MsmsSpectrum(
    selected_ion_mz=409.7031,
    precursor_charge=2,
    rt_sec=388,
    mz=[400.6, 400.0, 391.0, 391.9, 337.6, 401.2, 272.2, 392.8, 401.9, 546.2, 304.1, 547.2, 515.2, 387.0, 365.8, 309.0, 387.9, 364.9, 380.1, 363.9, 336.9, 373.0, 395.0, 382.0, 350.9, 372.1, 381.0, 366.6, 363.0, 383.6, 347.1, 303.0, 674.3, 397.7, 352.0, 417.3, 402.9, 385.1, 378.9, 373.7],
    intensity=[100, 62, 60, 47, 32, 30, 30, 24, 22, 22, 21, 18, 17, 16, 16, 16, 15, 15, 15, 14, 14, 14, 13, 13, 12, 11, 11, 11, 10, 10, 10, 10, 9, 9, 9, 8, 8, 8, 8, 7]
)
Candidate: no peptide assigned

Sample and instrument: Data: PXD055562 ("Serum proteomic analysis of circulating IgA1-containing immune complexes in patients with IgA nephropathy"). Sampled organism(s): Homo sapiens. Experimental condition: material: blood serum; extract: monomeric IgA1 fraction. Proteins were proteolysed with trypsin. The peptides were measured on LTQ Orbitrap Velos. Fragment tolerance: 0.5 m/z.